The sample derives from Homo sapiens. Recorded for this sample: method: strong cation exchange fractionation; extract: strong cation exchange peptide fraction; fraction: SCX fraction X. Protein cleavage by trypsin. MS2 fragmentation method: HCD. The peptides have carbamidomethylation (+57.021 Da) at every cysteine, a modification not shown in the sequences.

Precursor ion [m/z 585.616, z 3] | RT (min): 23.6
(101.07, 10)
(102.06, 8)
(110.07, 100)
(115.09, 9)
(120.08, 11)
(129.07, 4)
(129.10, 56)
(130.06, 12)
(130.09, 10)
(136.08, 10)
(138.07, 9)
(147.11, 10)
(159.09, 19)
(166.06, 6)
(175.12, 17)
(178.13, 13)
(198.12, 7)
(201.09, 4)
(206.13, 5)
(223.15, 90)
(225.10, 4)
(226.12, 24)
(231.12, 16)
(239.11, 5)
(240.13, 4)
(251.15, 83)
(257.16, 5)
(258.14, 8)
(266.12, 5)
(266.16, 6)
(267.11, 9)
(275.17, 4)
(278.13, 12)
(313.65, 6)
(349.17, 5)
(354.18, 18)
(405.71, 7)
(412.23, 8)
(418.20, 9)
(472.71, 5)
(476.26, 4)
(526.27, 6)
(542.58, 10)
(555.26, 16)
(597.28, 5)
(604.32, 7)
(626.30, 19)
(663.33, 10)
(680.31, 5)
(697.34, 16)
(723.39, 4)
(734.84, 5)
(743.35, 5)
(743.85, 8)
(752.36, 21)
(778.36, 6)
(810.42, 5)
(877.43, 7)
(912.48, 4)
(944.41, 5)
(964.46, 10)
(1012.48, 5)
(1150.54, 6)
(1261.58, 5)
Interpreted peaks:
y1	147.11
y2	275.17
y3	412.23
y4	526.27
y5	663.33
y6	778.36
y8	964.46
y9	1150.54
y12++	752.36
b2	251.15
b4	476.26
b5	604.32
b7	877.43
y1-H2O	129.10
y1-NH3	130.09
y2-H2O	257.16
y2-NH3	258.14
y10-NH3	1261.58
y12-H2O++	743.35
y12-NH3++	743.85
a2	223.15
int PQ-CO	198.12
int PQ	226.12
int HQ	266.12
int PQQ	354.18
imm(Q)	101.07
imm(H)	110.07
imm(W)	159.09
Interpretation: HLPQQWSVDHNHQK with an M+1 precursor 85% or HLPQQ[+0.9840]WSVDHNHQK 5%
Chemical formula: C77H112N26O22
Monoisotopic mass: 1752.8444 Da
Share of listed intensity explained: 65%
Cleavages seen: 11 of 13
Protein's organism: Homo sapiens
Neutral mass: 1753.826 Da (M+1 peak)
Order not shown by the fragments: H1-L2, P3-Q4